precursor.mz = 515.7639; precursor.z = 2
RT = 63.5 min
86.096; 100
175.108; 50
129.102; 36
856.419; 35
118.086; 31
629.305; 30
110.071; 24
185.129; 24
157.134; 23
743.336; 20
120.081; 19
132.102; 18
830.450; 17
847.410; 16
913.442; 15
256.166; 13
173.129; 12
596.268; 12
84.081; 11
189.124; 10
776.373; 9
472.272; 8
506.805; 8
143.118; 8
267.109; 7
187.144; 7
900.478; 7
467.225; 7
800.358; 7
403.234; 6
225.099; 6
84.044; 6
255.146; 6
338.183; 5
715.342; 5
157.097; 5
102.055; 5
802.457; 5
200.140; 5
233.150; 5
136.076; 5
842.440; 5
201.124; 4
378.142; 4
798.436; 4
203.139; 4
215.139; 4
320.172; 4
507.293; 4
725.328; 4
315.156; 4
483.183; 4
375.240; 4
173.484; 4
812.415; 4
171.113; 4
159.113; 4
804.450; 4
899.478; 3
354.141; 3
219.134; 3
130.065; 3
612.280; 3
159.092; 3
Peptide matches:
1) LSHEEFLGV (prob. 99%)
Modifications: none
Source protein: Calcium uptake protein 2, mitochondrial (MICU2, Q8IYU8)
Residues: 382-390
Neutral mass: 1029.513 Da
Peak labels:
* 118.086 = y1 +V
* 175.108 = y2 +G
* 201.124 = b2 +LS
* 338.183 = b3 +H
* 467.225 = b4 +E
* 596.268 = b5 +E
* 743.336 = b6 +F
* 856.419 = b7 +L
* 913.442 = b8 +G
* 157.097 = y2-H2O
* 320.172 = b3-H2O
* 725.328 = b6-H2O
* 173.129 = a2
* 715.342 = a6
* 143.118 = int. LG-CO
* 171.113 = int. LG
* 225.099 = int. SH
* 267.109 = int. HE
* 354.141 = int. SHE
* 483.183 = int. SHEE
* 84.044 = Imm-E-H2O
* 86.096 = Imm-L/I
* 102.055 = Imm-E
* 110.071 = Imm-H
* 120.081 = Imm-F
Likely also present: ALAFPYNHV, 2+, precursor 516.27. Ions: b2 185.129, y2 255.146, b3 256.166, b4 403.234, y5 629.305, y6 776.373, y7 847.410

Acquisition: The sample derives from Homo sapiens. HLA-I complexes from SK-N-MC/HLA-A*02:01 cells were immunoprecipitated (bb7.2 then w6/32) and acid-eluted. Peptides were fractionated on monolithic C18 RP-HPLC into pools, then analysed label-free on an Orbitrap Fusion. The sample: run type: fraction series; strain: SK-N-MC expressing HLA-A*02:01; material: cells; health: Ewing sarcoma; treatment: interferon gamma; dose: 100 IU/mL; time: 24 h; extract: HLA class I peptides (bb7.2 immunoprecipitation); fraction: 2. Enzyme field: none; sample not digested. Instrument and fragmentation method: Orbitrap Fusion, HCD.